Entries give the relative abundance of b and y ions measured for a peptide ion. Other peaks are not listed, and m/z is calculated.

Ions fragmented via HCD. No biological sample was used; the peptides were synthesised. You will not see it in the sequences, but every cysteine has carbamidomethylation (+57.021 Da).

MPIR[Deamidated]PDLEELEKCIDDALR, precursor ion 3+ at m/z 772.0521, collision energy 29
175.119 → 3 = y1
229.101 → 7 = b2
342.185 → 16 = b3
359.240 → 8 = y3
431.708 → 2 = y7(2+)
474.267 → 9 = y4
495.755 → 7 = y8(2+)
499.270 → 5 = b4
560.277 → 1 = y9(2+)
589.294 → 5 = y5
616.819 → 3 = y10(2+)
681.340 → 3 = y11(2+)
702.378 → 5 = y6
745.861 → 2 = y12(2+)
802.403 → 8 = y13(2+)
859.917 → 3 = y14(2+)
862.409 → 16 = y7
908.443 → 100 = y15(2+)
920.945 → 2 = b15(2+)
978.458 → 15 = b16(2+)
986.986 → 6 = y16(2+)
990.504 → 8 = y8
1043.528 → 5 = y17(2+)
1082.519 → 2 = b9
1092.054 → 4 = y18(2+)
1119.546 → 5 = y9
1232.630 → 2 = y10
1361.673 → 2 = y11

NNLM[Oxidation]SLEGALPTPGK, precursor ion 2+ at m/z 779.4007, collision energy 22
147.113 → 2 = y1
204.134 → 2 = y2
229.093 → 28 = b2
301.187 → 77 = y3
342.177 → 30 = b3
402.235 → 5 = y4
489.213 → 23 = b4
499.287 → 100 = y5
576.245 → 7 = b5
608.816 → 1 = y12(2+)
612.372 → 29 = y6
665.358 → 23 = y13(2+)
683.409 → 6 = y7
689.329 → 9 = b6
722.379 → 4 = y14(2+)
740.430 → 43 = y8
818.371 → 12 = b7
869.473 → 43 = y9
875.393 → 3 = b8
946.430 → 20 = b9
982.557 → 14 = y10
1059.514 → 42 = b10
1069.589 → 44 = y11
1156.567 → 2 = b11
1216.624 → 45 = y12
1257.614 → 23 = b12
1329.708 → 17 = y13

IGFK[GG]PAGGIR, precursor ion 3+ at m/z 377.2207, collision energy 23
171.113 → 12 = b2
175.119 → 4 = y1
201.627 → 4 = y4(2+)
280.663 → 16 = b4(2+)
285.672 → 66 = y6(2+)
288.203 → 3 = y2
318.181 → 6 = b3
329.190 → 8 = b5(2+)
345.224 → 14 = y3
364.708 → 11 = b6(2+)
402.246 → 100 = y4
406.741 → 17 = y7(2+)
473.283 → 60 = y5
480.275 → 19 = y8(2+)
508.785 → 27 = y9(2+)
560.319 → 44 = b4
570.336 → 97 = y6

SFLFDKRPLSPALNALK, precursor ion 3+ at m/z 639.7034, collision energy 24
147.113 → 19 = y1
235.108 → 43 = b2
260.197 → 6 = y2
348.192 → 26 = b3
363.729 → 6 = y7(2+)
447.745 → 11 = b7(2+)
495.260 → 9 = b4
512.313 → 4 = y10(2+)
590.364 → 4 = y11(2+)
596.330 → 9 = b10(2+)
610.287 → 9 = b5
654.411 → 68 = y12(2+)
711.925 → 40 = y13(2+)
726.451 → 6 = y7
736.917 → 9 = b13(2+)
785.459 → 100 = y14(2+)
793.938 → 19 = b14(2+)
829.457 → 34 = b15(2+)
842.001 → 92 = y15(2+)
885.999 → 32 = b16(2+)
894.483 → 6 = b7
1023.620 → 8 = y10

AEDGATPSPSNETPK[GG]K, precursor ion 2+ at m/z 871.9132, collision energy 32
147.113 → 3 = y1
201.087 → 8 = b2
316.114 → 4 = b3
373.135 → 5 = b4
389.251 → 4 = y2
444.173 → 5 = b5
486.303 → 50 = y3
507.764 → 9 = y8(2+)
545.220 → 11 = b6
551.280 → 4 = y9(2+)
587.351 → 10 = y4
599.807 → 13 = y10(2+)
650.331 → 8 = y11(2+)
716.394 → 3 = y5
830.437 → 5 = y6
917.469 → 4 = y7
1014.521 → 35 = y8
1101.553 → 12 = y9
1198.606 → 100 = y10
1299.654 → 14 = y11

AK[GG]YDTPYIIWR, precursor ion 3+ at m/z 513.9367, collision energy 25
175.119 → 12 = y1
237.645 → 6 = y3(2+)
294.187 → 13 = y4(2+)
296.640 → 2 = b4(2+)
314.182 → 7 = b2
347.164 → 7 = b5(2+)
361.198 → 35 = y2
395.690 → 15 = b6(2+)
424.245 → 55 = y6(2+)
474.282 → 100 = y3
474.769 → 2 = y7(2+)
477.222 → 6 = b7(2+)
533.764 → 5 = b8(2+)
587.366 → 99 = y4
590.306 → 2 = b9(2+)
592.273 → 8 = b4
693.320 → 67 = b5
750.430 → 44 = y5
790.373 → 11 = b6
847.482 → 25 = y6
953.436 → 40 = b7
1066.520 → 9 = b8

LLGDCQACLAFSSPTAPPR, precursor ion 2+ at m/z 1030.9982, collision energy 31
175.119 → 12 = y1
227.175 → 12 = b2
272.172 → 7 = y2
284.197 → 4 = b3
369.224 → 100 = y3
399.224 → 7 = b4
440.262 → 11 = y4
541.309 → 3 = y5
559.254 → 3 = b5
638.362 → 50 = y6
687.313 → 6 = b6
725.394 → 34 = y7
758.350 → 11 = b7
812.426 → 55 = y8
918.381 → 9 = b8
959.495 → 66 = y9
1030.532 → 71 = y10
1102.502 → 5 = b10
1143.616 → 35 = y11
1303.646 → 49 = y12
1374.683 → 39 = y13
1502.742 → 15 = y14
1662.773 → 5 = y15
1834.821 → 5 = y17

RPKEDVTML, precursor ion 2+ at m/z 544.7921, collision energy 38
132.102 → 35 = y1
254.161 → 14 = b2
263.142 → 29 = y2
313.666 → 15 = b5(2+)
363.201 → 6 = b6(2+)
364.190 → 9 = y3
382.256 → 6 = b3
413.725 → 4 = b7(2+)
479.245 → 5 = b8(2+)
511.299 → 8 = b4
626.326 → 100 = b5
725.394 → 19 = b6
826.442 → 28 = b7
957.482 → 11 = b8

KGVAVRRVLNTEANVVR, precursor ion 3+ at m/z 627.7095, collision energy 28
175.119 → 93 = y1
186.124 → 4 = b2
285.192 → 5 = b3
384.254 → 11 = b7(2+)
433.788 → 6 = b8(2+)
490.330 → 6 = b9(2+)
547.351 → 12 = b10(2+)
558.336 → 21 = y5
597.875 → 9 = b11(2+)
635.865 → 9 = y11(2+)
662.396 → 26 = b12(2+)
687.378 → 11 = y6
697.915 → 7 = b13(2+)
754.936 → 70 = b14(2+)
788.426 → 15 = y7
798.968 → 6 = y14(2+)
804.471 → 60 = b15(2+)
854.005 → 100 = b16(2+)
877.013 → 7 = y16(2+)
902.469 → 9 = y8

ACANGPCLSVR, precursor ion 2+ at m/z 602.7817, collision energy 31
175.119 → 16 = y1
232.075 → 72 = b2
274.187 → 6 = y2
303.112 → 17 = b3
361.219 → 28 = y3
366.197 → 9 = y6(2+)
394.708 → 4 = y7(2+)
417.155 → 4 = b4
474.177 → 4 = b5
474.303 → 13 = y4
567.263 → 4 = y10(2+)
634.334 → 7 = y5
731.387 → 55 = y6
788.408 → 77 = y7
902.451 → 71 = y8
973.488 → 100 = y9

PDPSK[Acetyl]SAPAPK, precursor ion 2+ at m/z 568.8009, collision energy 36
147.113 → 38 = y1
213.087 → 42 = b2
244.166 → 100 = y2
315.203 → 7 = y3
412.255 → 41 = y4
462.761 → 65 = y9(2+)
483.293 → 13 = y5
567.277 → 7 = b5
570.325 → 25 = y6
725.346 → 8 = b7
740.430 → 17 = y7
827.462 → 34 = y8
893.436 → 3 = b9
924.515 → 57 = y9
1039.542 → 9 = y10

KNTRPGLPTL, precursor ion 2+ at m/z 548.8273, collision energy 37
132.102 → 14 = y1
233.150 → 30 = y2
327.688 → 3 = b6(2+)
330.202 → 49 = y3
344.193 → 2 = b3
384.230 → 14 = b7(2+)
432.756 → 18 = b8(2+)
483.280 → 11 = b9(2+)
500.294 → 19 = b4
597.347 → 14 = b5
654.368 → 14 = b6
753.462 → 8 = y7
767.452 → 100 = b7
854.509 → 36 = y8
965.553 → 5 = b9
968.552 → 78 = y9

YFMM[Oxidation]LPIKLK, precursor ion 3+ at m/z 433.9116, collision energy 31
147.113 → 22 = y1
260.197 → 20 = y2
299.718 → 4 = y5(2+)
311.139 → 19 = b2
388.292 → 25 = y3
429.778 → 7 = y7(2+)
442.180 → 5 = b3
495.298 → 20 = y8(2+)
501.376 → 6 = y4
568.832 → 13 = y9(2+)
589.215 → 5 = b4
598.429 → 100 = y5
711.513 → 43 = y6
858.548 → 25 = y7